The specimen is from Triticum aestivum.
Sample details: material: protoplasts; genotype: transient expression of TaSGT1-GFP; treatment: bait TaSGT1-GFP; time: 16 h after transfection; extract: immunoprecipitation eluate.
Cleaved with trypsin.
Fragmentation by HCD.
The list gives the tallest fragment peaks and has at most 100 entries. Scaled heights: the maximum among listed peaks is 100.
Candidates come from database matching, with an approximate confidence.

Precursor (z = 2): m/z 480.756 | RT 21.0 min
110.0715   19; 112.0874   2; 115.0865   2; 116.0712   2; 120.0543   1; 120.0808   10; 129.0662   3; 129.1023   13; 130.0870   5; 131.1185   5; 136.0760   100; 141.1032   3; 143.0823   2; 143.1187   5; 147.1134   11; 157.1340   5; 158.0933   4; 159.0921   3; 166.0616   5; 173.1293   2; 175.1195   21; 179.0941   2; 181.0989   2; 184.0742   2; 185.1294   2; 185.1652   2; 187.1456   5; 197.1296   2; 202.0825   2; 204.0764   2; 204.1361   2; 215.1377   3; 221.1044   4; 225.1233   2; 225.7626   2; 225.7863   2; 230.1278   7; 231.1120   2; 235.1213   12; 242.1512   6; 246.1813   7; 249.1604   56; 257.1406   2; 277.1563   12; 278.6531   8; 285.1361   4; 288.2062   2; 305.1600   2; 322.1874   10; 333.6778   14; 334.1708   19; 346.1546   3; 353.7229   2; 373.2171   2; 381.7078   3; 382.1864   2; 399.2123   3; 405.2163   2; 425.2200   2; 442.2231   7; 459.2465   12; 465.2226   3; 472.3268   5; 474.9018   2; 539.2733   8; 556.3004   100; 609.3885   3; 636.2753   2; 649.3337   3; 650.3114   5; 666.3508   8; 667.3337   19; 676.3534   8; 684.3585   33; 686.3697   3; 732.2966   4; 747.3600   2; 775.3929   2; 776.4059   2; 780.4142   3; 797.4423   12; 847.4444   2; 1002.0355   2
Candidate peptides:
1) YLQPHFR - secure
Modified residues: none; Formula: C46H65N13O10; Theoretical neutral mass: 959.4977 Da; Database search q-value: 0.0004; Neutral mass: 959.497 Da; Order not shown by the fragments: none
Matched peaks:
imm H	110.0715
imm R-NH3	112.0874
imm F	120.0808
imm Y	136.0760
y1-NH3	158.0933
y1	175.1195
internal-PH	235.1213
internal-LQ	242.1512
a2	249.1604
internal-HF-CO	257.1406
b2	277.1563
y4^2	278.6531
internal-HF	285.1361
y2-NH3	305.1600
y2	322.1874
y5-NH3^2	334.1708
internal-PHF	382.1864
b3	405.2163
y3-NH3	442.2231
y3	459.2465
y4-NH3	539.2733
y4	556.3004
y5-NH3	667.3337
y5	684.3585
y6-NH3	780.4142
y6	797.4423